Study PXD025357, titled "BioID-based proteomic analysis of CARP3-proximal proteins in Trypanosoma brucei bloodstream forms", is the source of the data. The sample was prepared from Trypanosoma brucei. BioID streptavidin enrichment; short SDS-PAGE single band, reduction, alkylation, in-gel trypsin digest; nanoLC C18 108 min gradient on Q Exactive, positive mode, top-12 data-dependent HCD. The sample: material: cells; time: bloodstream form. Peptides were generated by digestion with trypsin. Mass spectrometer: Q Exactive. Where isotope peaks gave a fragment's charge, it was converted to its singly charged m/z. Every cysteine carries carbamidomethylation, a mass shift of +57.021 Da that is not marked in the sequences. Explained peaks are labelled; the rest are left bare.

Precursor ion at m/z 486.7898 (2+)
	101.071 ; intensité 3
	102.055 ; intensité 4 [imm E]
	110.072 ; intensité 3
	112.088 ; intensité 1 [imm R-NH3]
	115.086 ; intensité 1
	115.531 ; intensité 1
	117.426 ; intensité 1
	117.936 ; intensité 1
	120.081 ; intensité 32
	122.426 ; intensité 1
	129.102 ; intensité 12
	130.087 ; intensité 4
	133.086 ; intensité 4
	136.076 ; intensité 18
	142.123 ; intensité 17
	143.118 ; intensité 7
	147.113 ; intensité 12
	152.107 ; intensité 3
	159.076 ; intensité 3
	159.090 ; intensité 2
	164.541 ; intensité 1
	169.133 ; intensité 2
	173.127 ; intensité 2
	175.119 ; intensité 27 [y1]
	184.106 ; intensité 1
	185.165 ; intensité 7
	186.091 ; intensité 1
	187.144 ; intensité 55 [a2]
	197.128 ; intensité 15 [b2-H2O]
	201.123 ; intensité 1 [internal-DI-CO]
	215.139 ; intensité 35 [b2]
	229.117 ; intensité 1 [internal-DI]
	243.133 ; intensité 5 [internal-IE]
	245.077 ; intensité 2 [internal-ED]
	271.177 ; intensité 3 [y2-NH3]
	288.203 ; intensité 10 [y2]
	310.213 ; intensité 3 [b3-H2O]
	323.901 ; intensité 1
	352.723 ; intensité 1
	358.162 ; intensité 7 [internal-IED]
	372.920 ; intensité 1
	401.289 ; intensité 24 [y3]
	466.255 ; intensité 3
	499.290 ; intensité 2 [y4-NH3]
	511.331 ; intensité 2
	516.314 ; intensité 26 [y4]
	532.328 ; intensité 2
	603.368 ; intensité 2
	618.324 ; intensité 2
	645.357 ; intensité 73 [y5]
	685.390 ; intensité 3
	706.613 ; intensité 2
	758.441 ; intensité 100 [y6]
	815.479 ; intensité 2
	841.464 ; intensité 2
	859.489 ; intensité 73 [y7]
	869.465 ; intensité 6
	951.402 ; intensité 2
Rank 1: ITIEDILR
Conf.: 99%
Precursor mass error: -0.1 ppm | Backbone bonds with an ion: 7 of 7 | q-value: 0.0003 | Taxon: Trypanosoma brucei | Neutral mass: 971.565 Da